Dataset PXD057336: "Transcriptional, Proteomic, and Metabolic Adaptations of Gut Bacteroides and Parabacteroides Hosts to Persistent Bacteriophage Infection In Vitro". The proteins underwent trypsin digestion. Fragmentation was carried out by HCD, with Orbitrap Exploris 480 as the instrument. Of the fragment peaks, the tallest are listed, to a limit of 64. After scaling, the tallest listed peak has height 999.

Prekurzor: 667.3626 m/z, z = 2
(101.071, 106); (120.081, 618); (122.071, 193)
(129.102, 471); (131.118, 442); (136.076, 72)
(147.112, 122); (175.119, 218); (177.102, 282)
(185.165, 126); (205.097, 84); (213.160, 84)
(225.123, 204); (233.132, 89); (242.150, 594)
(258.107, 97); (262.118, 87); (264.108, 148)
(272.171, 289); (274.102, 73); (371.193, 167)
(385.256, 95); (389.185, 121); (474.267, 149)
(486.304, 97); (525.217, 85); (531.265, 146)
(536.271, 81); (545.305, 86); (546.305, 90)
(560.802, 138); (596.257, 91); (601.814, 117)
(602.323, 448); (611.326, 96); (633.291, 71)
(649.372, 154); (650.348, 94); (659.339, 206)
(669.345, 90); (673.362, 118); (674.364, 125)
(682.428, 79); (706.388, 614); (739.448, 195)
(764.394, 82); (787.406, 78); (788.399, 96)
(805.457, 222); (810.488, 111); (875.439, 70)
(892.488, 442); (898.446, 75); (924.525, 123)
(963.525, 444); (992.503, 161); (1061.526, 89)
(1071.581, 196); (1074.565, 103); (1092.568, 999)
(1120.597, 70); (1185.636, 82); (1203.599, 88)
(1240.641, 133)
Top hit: LQEASVGYTIPR
Certainty: 99%
Runners-up: none
Modified residues: none; Calculated mass: 1332.7038 Da; Matched intensity: 43%; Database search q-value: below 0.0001; Residues the ladder does not order: L1-Q2
Fragment annotation:
101.07 Imm-Q
136.08 Imm-Y
175.12 y1
225.12 b2-NH3
242.15 b2
258.11 int(QE)
272.17 y2
371.19 b3
385.26 y3
486.30 y4
601.81 y11-H2O 2+
649.37 y5
706.39 y6
805.46 y7
892.49 y8
963.53 y9
1074.57 y10-H2O
1092.57 y10
1203.60 y11-NH3
Looks chimeric with: GFFNNIKDSTSNAGAAVER (3+), giving b2 205.10, y4 474.27, y5 545.31, y6 602.32, y7 673.36, y8 787.41